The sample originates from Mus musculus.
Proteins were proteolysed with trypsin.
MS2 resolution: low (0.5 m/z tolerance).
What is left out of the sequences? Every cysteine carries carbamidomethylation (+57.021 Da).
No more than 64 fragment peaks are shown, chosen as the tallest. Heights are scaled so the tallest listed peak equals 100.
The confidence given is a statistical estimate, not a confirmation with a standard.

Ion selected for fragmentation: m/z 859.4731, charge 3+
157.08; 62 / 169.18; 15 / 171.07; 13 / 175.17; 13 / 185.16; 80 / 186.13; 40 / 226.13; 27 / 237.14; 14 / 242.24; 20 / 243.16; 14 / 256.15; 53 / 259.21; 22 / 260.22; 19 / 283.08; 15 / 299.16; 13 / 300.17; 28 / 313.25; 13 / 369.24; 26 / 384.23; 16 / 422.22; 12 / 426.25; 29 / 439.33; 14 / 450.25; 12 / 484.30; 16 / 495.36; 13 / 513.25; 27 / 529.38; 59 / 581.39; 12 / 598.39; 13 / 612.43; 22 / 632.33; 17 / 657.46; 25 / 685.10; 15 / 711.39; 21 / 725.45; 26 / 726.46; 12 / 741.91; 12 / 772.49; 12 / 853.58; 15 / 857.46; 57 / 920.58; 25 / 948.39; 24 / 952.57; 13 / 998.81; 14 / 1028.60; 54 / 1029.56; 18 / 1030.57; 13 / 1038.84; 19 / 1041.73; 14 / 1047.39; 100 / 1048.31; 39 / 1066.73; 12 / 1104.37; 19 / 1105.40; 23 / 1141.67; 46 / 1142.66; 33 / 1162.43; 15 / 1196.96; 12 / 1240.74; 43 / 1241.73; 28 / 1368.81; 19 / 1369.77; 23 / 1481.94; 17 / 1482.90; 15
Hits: {"ALGQNPTNAEVLKVLGNPKNEELK": 0.99}
Modifications: none
Elemental formula: C112H190N32O37
Theoretical neutral mass: 2575.3970 Da
Error: +0.2 ppm
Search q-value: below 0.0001
Species: Mus musculus
Precursor neutral mass: 2575.397 Da
Order taken from the database: A1-L2, G3-Q4, N8-V11, G16-N17, P18-K19, N20-E22, L23-K24
Peaks accounted for:
157.08; 62 a2 / 169.18; 15 unknown / 171.07; 13 unknown / 175.17; 13 unknown / 185.16; 80 b2 / 186.13; 40 unknown / 226.13; 27 unknown / 237.14; 14 unknown / 242.24; 20 b3 or y2-H2O / 243.16; 14 unknown / 256.15; 53 unknown / 259.21; 22 unknown / 260.22; 19 y2 / 283.08; 15 unknown / 299.16; 13 unknown / 300.17; 28 unknown / 313.25; 13 unknown / 369.24; 26 unknown / 384.23; 16 unknown / 422.22; 12 unknown / 426.25; 29 unknown / 439.33; 14 unknown / 450.25; 12 unknown / 484.30; 16 b5 / 495.36; 13 unknown / 513.25; 27 unknown / 529.38; 59 unknown / 581.39; 12 b6 / 598.39; 13 unknown / 612.43; 22 unknown / 632.33; 17 y5 / 657.46; 25 unknown / 685.10; 15 y12(2+) / 711.39; 21 unknown / 725.45; 26 unknown / 726.46; 12 unknown / 741.91; 12 y13(2+) / 772.49; 12 unknown / 853.58; 15 precursor-H2O(3+) / 857.46; 57 y7 / 920.58; 25 unknown / 948.39; 24 y17(2+) / 952.57; 13 unknown / 998.81; 14 y18(2+) / 1028.60; 54 y9 / 1029.56; 18 y9 13C / 1030.57; 13 unknown / 1038.84; 19 unknown / 1041.73; 14 unknown / 1047.39; 100 y19(2+) / 1048.31; 39 unknown / 1066.73; 12 unknown / 1104.37; 19 y20(2+) / 1105.40; 23 unknown / 1141.67; 46 y10 / 1142.66; 33 y10 13C / 1162.43; 15 unknown / 1196.96; 12 y22(2+) / 1240.74; 43 y11 / 1241.73; 28 y11 13C / 1368.81; 19 y12 / 1369.77; 23 unknown / 1481.94; 17 y13 / 1482.90; 15 y13 13C